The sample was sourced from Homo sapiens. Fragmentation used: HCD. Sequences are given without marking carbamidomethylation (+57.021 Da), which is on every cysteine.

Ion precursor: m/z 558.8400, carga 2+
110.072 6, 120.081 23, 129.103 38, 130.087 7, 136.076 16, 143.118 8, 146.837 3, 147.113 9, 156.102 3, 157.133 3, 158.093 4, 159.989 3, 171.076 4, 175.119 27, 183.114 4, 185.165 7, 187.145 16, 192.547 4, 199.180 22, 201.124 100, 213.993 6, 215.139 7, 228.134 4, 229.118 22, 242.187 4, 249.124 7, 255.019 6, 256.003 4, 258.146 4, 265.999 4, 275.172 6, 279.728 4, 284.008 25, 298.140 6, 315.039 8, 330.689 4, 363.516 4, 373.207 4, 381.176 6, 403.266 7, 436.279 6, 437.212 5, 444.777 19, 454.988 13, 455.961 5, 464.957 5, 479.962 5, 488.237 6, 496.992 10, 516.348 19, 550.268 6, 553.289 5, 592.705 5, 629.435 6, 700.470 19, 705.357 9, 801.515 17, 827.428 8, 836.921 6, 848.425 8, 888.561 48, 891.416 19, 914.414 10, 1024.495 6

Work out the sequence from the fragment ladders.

The neutral mass is 1115.665 Da for the 2+ precursor at m/z 558.8400.

y ladder, starting at 19.018 for water plus a proton, read from the C-terminus:
y1 147.113: +128.095 = K
y2 275.172: +128.059 = Q
y3 403.266: +128.094 = K
y4 516.348: +113.082 = L/I
y5 629.435: +113.087 = L/I
y6 700.470: +71.035 = A
y7 801.515: +101.045 = T
y8 888.561: +87.046 = S
Delta mass, final y ion to intact peptide (MH+): 228.11 = a gap that may be D + L/I, or E + V, or M + P (this step gives no order)

b-ion ladder, read starting at the N-terminus, from a single proton (1.007):
b2 229.118: +228.111 = a gap that may be D + L/I, or E + V, or M + P (this step gives no order)
b ion 488.237: +259.119 = a gap that may be C(+57.02) + V, or K + M, or M + Q (this step gives no order)

From these steps alone: [228.111]STALLKQK. L stands for leucine or isoleucine, which have the same mass.

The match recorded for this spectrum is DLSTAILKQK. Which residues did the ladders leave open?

- DL: calculated 228.111, observed 228.111
Total: 1115.655 Da calculated, 1115.665 Da from the precursor.

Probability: 0.90
Assignments: y1-H2O = 129.103, y1-NH3 = 130.087, y1 = 147.113, a2 = 201.124, b2 = 229.118, internal LK = 242.187, y2-NH3 = 258.146, y2 = 275.172, b3-H2O = 298.140, internal LSTA = 373.207, y3 = 403.266, y8^2 = 444.777, b5 = 488.237, y4 = 516.348, y5 = 629.435, y6 = 700.470, y7 = 801.515, y8 = 888.561